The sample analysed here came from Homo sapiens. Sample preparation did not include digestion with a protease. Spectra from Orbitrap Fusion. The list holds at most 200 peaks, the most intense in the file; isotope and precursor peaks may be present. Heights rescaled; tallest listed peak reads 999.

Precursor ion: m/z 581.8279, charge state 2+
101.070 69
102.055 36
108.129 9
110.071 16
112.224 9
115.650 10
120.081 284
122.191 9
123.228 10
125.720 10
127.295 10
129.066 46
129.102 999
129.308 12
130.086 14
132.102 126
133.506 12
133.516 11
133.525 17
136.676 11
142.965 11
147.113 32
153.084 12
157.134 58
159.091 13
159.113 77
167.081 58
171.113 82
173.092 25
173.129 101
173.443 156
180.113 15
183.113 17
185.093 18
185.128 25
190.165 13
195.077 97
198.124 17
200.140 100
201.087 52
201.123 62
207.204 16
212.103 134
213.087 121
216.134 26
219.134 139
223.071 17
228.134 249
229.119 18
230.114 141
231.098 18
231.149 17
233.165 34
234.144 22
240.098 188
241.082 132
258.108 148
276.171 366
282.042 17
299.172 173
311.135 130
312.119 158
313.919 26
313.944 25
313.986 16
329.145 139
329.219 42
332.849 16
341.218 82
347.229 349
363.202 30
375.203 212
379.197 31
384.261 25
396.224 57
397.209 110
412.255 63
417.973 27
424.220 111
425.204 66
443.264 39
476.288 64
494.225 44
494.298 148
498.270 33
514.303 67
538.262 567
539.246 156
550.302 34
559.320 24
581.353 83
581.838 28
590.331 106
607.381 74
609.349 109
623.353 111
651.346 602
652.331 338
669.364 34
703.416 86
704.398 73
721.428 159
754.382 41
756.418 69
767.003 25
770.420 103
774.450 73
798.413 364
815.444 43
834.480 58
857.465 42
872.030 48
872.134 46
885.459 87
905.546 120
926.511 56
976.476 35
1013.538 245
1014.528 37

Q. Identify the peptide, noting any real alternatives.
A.
1) QEALNLFKSI 0.99

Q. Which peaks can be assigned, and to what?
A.
101.070: a1
102.055: imm(E)
120.081: imm(F)
132.102: y1
157.134: AL-28 internal
173.092: EA-28 internal
185.128: AL internal
198.124: KS-18 internal
200.140: LN-28 internal
201.087: EA internal
201.123: y2-18
216.134: KS internal
219.134: y2
228.134: LN internal
230.114: a2
240.098: b2-18
241.082: b2-17
258.108: b2
276.171: FK internal
299.172: ALN internal
311.135: b3-18
312.119: b3-17
329.145: b3
329.219: y3-18
341.218: LNL internal
347.229: y3
363.202: FKS internal
375.203: NLF internal
412.255: ALNL internal
424.220: b4-18
425.204: b4-17
476.288: y4-18
494.298: y4
538.262: b5-18
539.246: b5-17
607.381: y5
651.346: b6-18
652.331: b6-17
669.364: b6
703.416: y6-18
704.398: y6-17
721.428: y6
798.413: b7-18
905.546: y8
926.511: b8-18
1013.538: b9-18
1014.528: b9-17